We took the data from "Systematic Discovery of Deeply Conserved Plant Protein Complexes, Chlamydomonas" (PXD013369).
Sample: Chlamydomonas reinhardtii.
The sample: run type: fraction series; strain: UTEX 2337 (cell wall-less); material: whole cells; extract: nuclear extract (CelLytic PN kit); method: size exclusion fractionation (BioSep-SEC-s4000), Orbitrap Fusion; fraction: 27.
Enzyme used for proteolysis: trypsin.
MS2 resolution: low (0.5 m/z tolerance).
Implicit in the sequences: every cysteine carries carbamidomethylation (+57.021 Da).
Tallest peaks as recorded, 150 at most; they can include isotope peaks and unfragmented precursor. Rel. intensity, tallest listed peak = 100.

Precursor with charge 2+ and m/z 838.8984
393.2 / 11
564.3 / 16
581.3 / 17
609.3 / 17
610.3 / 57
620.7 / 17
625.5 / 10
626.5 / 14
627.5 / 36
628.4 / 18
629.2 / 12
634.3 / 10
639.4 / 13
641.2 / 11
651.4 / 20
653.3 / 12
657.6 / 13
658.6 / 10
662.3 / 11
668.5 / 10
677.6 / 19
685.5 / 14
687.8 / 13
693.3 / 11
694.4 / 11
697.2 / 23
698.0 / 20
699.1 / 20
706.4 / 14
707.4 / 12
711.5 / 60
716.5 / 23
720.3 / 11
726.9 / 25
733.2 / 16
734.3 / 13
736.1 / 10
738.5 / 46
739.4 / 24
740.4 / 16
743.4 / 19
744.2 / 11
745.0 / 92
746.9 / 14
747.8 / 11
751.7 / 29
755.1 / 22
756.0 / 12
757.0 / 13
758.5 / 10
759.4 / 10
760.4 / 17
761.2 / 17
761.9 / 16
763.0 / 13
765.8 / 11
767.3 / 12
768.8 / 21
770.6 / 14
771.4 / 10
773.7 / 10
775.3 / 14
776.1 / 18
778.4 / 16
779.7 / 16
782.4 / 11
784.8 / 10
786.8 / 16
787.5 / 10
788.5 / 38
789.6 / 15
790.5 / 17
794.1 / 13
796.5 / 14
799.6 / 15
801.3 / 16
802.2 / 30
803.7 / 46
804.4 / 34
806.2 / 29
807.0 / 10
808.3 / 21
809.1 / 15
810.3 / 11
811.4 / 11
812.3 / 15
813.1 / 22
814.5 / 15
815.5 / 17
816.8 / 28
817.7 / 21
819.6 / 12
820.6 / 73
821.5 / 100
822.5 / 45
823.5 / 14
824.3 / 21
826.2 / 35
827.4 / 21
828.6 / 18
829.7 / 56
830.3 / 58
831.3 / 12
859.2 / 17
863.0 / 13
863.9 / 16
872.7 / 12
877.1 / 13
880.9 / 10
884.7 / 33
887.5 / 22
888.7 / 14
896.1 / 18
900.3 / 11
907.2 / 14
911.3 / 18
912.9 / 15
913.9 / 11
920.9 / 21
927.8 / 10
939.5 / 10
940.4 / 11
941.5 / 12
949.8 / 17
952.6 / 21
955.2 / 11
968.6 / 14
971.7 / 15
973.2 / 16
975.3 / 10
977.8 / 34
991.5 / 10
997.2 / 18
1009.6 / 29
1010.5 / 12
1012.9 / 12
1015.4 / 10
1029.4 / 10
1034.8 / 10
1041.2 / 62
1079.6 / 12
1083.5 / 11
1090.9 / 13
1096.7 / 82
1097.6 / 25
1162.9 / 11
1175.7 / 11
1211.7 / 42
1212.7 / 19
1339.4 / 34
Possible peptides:
* TSGGYDSGITSSFNRK 99%
Mods: none | Elemental formula: C70H109N21O27 | Measured neutral mass: 1675.782 Da | Residues the ladder does not order: G3-Y5, I9-T10, F13-K16
Assignments: y14²⁺ = 745.0 | y10 = 1096.7 | precursor-H2O²⁺ = 830.3 | y6 = 738.5 | y11 = 1211.7 | y15²⁺ = 788.5 | y9 = 1009.6 | y10 13C = 1097.6 | y6 13C = 739.4 | y8 = 952.6 | y5 = 651.4 | y11 13C = 1212.7 | b6 = 581.3 | y4 = 564.3 | y9 13C = 1010.5 | b10 = 939.5